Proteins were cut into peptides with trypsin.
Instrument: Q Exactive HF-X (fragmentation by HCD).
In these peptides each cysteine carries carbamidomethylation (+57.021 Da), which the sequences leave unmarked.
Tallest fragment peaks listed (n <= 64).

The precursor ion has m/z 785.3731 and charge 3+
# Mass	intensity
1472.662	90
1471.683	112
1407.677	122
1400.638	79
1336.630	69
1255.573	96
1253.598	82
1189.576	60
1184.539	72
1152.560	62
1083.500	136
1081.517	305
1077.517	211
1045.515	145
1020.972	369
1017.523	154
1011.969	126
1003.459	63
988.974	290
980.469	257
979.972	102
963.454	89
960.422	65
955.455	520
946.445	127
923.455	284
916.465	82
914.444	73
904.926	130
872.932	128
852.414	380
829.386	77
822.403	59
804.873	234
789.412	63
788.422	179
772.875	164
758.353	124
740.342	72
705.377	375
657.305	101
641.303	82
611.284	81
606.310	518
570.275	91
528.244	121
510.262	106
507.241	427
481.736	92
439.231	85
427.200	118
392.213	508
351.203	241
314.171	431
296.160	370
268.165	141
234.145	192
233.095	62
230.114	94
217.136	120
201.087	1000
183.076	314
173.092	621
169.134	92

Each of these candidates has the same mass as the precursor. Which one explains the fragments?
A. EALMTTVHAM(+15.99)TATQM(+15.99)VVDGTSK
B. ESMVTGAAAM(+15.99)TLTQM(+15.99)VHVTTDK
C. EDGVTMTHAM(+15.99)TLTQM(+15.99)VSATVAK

The answer is A. For the b and y ions, the match counts are 19 for A, 0 for B and 0 for C.

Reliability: 99%
Assigned peaks: 173.09 (a2), 183.08 (b2-H2O), 201.09 (b2), 230.11 (int(TQ)), 233.10 (int(MT)), 234.15 (y2), 296.16 (b3-H2O), 314.17 (b3), 392.21 (y4), 427.20 (b4-H2O), 439.23 (int(TTVH)), 481.74 (y9-H2O^2), 507.24 (y5), 528.24 (b5-H2O), 606.31 (y6), 705.38 (y7), 772.88 (y15-CH4SO^2), 804.87 (y15^2), 852.41 (y8), 872.93 (y17-CH4SO^2), 904.93 (y17^2), 923.46 (y18-CH4SO^2), 946.45 (y18-H2O^2), 955.46 (y18^2), 963.45 (y9-NH3), 980.47 (y9), 988.97 (y19-CH4SO^2), 1011.97 (y19-H2O^2), 1017.52 (y10-CH4SO), 1020.97 (y19^2), 1045.52 (y20-CH4SO^2), 1077.52 (y20^2), 1081.52 (y10), 1083.50 (b10-H2O), 1152.56 (y11), 1184.54 (b11-H2O), 1253.60 (y12), 1255.57 (b12-H2O), 1400.64 (y13), 1407.68 (y14-CH4SO), 1471.68 (y14)